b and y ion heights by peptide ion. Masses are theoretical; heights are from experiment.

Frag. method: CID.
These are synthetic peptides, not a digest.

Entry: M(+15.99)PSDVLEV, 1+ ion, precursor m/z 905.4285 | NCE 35
332.127;1 [b3]
360.213;3 [y3]
447.154;10 [b4]
546.223;47 [b5]
574.308;4 [y5]
659.307;63 [b6]
661.340;3 [y6]
758.393;2 [y7]
788.349;100 [b7]

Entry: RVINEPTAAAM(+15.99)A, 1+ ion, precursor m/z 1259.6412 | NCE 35
483.304;4 [b4]
551.249;1 [y6]
612.346;100 [b5]
648.302;7 [y7]
810.447;6 [b7]
881.484;8 [b8]
891.388;2 [y9]
952.521;9 [b9]
1004.472;4 [y10]
1023.558;15 [b10]
1103.540;1 [y11]
1170.594;30 [b11]

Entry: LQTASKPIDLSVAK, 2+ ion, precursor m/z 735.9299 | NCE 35
218.150;3 [y2]
242.150;10 [b2]
317.218;2 [y3]
343.198;7 [b3]
373.226;1 [y7++]
404.250;5 [y4]
414.235;3 [b4]
477.766;1 [b9++]
485.800;2 [y9++]
501.267;6 [b5]
517.334;47 [y5]
529.316;2 [y10++]
564.835;3 [y11++]
577.824;2 [b11++]
615.359;57 [y12++]
627.359;1 [b12++]
629.362;9 [b6]
632.361;5 [y6]
662.877;1 [b13++]
679.388;9 [y13++]
726.414;16 [b7]
745.445;2 [y7]
839.499;3 [b8]
842.498;100 [y8]
954.525;34 [b9]
970.593;19 [y9]
1057.625;33 [y10]
1067.609;6 [b10]
1128.662;22 [y11]
1154.642;4 [b11]
1229.710;37 [y12]
1253.710;12 [b12]
1324.747;12 [b13]

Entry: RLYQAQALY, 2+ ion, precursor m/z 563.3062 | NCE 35
182.081;5 [y1]
295.165;5 [y2]
366.202;3 [y3]
416.227;23 [b7++]
433.256;1 [b3]
472.769;100 [b8++]
494.261;2 [y4]
632.352;2 [b5]
760.410;8 [b6]
831.447;21 [b7]
944.531;18 [b8]

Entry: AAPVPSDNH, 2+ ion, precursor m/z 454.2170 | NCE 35
240.134;1 [b3]
339.203;8 [b4]
383.180;100 [y7++]
418.698;2 [y8++]
436.255;2 [b5]
569.231;17 [y5]
765.353;3 [y7]

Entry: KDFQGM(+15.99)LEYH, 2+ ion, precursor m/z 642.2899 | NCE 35
244.129;8 [b2]
319.140;55 [y2]
354.655;3 [y5++]
383.165;3 [y6++]
391.198;10 [b3]
447.195;4 [y7++]
448.183;12 [y3]
483.223;2 [b8++]
519.256;10 [b4]
520.729;7 [y8++]
561.267;19 [y4]
564.755;6 [b9++]
576.278;14 [b5]
578.242;15 [y9++]
708.302;5 [y5]
723.313;9 [b6]
765.324;45 [y6]
836.397;14 [b7]
893.382;8 [y7]
965.440;84 [b8]
1040.451;34 [y8]
1128.503;100 [b9]
1155.478;47 [y9]

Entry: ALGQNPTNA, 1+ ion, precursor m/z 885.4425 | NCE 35
402.198;29 [y4]
484.251;26 [b5]
516.241;15 [y5]
581.304;5 [b6]
644.300;4 [y6]
682.352;12 [b7]
701.321;21 [y7]
796.395;100 [b8]
814.405;12 [y8]

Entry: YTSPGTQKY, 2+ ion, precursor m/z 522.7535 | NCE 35
182.081;5 [y1]
265.118;30 [b2]
310.176;7 [y2]
347.182;6 [y6++]
352.150;4 [b3]
390.698;25 [y7++]
432.217;4 [b8++]
438.235;3 [y3]
441.222;2 [y8++]
539.282;7 [y4]
596.304;6 [y5]
607.272;2 [b6]
693.357;72 [y6]
735.331;5 [b7]
780.389;100 [y7]
863.426;9 [b8]
881.436;8 [y8]

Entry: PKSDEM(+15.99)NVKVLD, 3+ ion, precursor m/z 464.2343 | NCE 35
134.045;6 [y1]
214.611;2 [b4++]
226.155;5 [b2]
247.129;12 [y2]
313.187;3 [b3]
344.205;3 [y6++]
346.197;2 [y3]
352.650;10 [b6++]
409.671;8 [b7++]
417.723;7 [y7++]
428.214;15 [b4]
474.292;39 [y4]
482.244;3 [y8++]
523.253;17 [b9++]
539.758;2 [y9++]
557.257;6 [b5]
572.787;40 [b10++]
573.361;53 [y5]
583.274;3 [y10++]
629.329;100 [b11++]
647.321;9 [y11++]
687.404;18 [y6]
704.292;5 [b6]
818.335;2 [b7]
917.403;7 [b8]

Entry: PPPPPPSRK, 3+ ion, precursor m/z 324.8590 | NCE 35
195.113;14 [b2]
244.153;12 [y4++]
292.166;38 [b3]
341.206;10 [y6++]
389.218;100 [b4]
390.246;51 [y3]
413.732;3 [b8++]
438.259;34 [y8++]
486.271;2 [b5]
487.299;80 [y4]
584.352;4 [y5]

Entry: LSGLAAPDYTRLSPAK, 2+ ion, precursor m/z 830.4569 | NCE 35
258.145;2 [b3]
315.203;6 [y3]
371.229;1 [b4]
402.235;2 [y4]
442.266;3 [b5]
468.269;7 [y8++]
513.303;10 [b6]
515.319;1 [y5]
574.309;7 [y10++]
610.356;10 [b7]
645.346;9 [y12++]
671.420;2 [y6]
701.888;2 [y13++]
721.886;1 [b14++]
730.399;11 [y14++]
757.404;2 [b15++]
772.468;3 [y7]
773.915;8 [y15++]
935.531;15 [y8]
1050.558;3 [y9]
1145.595;3 [b11]
1147.611;100 [y10]
1218.648;25 [y11]
1258.679;4 [b12]
1289.685;15 [y12]
1345.711;17 [b13]
1513.801;2 [b15]

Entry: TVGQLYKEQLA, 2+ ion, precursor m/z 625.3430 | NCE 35
201.123;4 [b2]
203.139;5 [y2]
258.145;2 [b3]
294.671;1 [y5++]
331.198;1 [y3]
386.203;6 [b4]
460.240;4 [y4]
496.774;3 [y8++]
499.287;36 [b5]
524.277;29 [b9++]
525.285;25 [y9++]
574.819;3 [y10++]
580.819;100 [b10++]
588.335;21 [y5]
662.351;40 [b6]
751.398;28 [y6]
790.446;7 [b7]
864.483;17 [y7]
919.488;6 [b8]
992.541;3 [y8]
1047.547;32 [b9]
1049.563;24 [y9]

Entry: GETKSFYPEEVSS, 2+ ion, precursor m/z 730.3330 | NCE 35
292.150;1 [y3]
421.193;1 [y4]
455.719;8 [b8++]
503.246;2 [b5]
584.761;13 [b10++]
634.296;17 [b11++]
637.301;5 [y11++]
647.288;87 [y6]
650.314;16 [b6]
677.812;29 [b12++]
810.352;18 [y7]
813.378;100 [b7]
910.430;2 [b8]
957.420;2 [y8]
1039.473;4 [b9]
1044.452;3 [y9]
1168.516;13 [b10]
1172.547;1 [y10]
1267.584;16 [b11]